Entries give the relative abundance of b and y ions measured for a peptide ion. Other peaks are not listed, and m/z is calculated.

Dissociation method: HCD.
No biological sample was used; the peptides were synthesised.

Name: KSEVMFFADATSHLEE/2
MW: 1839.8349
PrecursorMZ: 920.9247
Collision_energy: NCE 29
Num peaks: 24
148.060 225 y1+
216.134 250 b2+
277.103 100 y2+
345.177 162 b3+
444.245 437 b4+
527.246 537 y4+
528.247 87 b9++
575.286 474 b5+
614.278 325 y5+
715.326 275 y6+
722.354 462 b6+
726.335 999 b13++
782.877 612 b14++
786.363 325 y7+
847.398 987 b15++
869.423 387 b7+
901.390 262 y8+
940.460 162 b8+
972.427 587 y9+
1055.487 300 b9+
1119.495 587 y10+
1227.571 175 b11+
1266.564 437 y11+
1314.604 187 b12+

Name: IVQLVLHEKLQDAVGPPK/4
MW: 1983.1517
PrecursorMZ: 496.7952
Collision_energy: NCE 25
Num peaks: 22
213.160 206 b2+
244.166 29 y2+
341.218 88 y3+
398.240 59 y4+
440.242 29 y12+++
454.302 15 b4+
477.937 29 y13+++
496.624 15 b13+++
497.308 88 y5+
510.959 44 y14+++
548.654 176 y15+++
568.345 29 y6+
591.330 999 y11++
624.363 867 y17+++
659.859 118 y12++
683.372 29 y7+
716.401 162 y13++
765.936 176 y14++
811.431 15 y8+
822.478 220 y15++
886.507 29 y16++
924.515 15 y9+

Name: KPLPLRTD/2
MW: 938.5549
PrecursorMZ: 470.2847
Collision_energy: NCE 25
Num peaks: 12
226.155 120 b2+
235.092 10 y2+
301.169 50 y5++
339.239 170 b3+
353.242 20 b6++
357.711 30 y6++
403.766 20 b7++
406.237 320 y7++
504.278 20 y4+
601.330 729 y5+
714.414 330 y6+
811.467 999 y7+

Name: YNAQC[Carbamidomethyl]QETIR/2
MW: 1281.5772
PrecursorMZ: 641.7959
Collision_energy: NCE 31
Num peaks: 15
175.119 200 y1+
278.114 669 b2+
288.203 70 y2+
349.151 350 b3+
389.251 180 y3+
403.695 40 y6++
467.724 30 y7++
477.209 30 b4+
518.293 190 y4+
560.264 30 y9++
646.352 290 y5+
806.383 979 y6+
934.441 500 y7+
1005.478 999 y8+
1119.521 140 y9+

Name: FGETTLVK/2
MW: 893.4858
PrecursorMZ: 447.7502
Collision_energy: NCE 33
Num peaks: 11
147.113 320 y1+
205.097 260 b2+
246.181 280 y2+
334.140 30 b3+
359.265 130 y3+
435.187 20 b4+
460.313 160 y4+
536.235 20 b5+
561.361 250 y5+
690.403 260 y6+
747.425 999 y7+

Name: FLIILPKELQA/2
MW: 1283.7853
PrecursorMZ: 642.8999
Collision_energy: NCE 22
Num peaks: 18
218.114 70 y2+
261.160 609 b2+
331.198 10 y3+
374.244 509 b3+
399.740 20 y7++
487.328 519 b4+
512.824 180 y9++
534.347 10 b9++
569.366 20 y10++
588.335 10 y5+
598.376 230 b10++
600.412 390 b5+
685.388 999 y6+
798.472 519 y7+
911.556 549 y8+
954.602 20 b8+
1024.640 310 y9+
1067.686 130 b9+

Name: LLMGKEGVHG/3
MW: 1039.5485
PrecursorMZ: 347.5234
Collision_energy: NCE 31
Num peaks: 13
213.098 999 y2+
227.175 100 b2+
312.167 90 y3+
313.666 120 y6++
342.177 370 y7++
369.188 280 y4+
407.697 509 y8++
415.237 20 b4+
464.239 80 y9++
498.231 370 y5+
626.326 170 y6+
683.347 999 y7+
814.388 180 y8+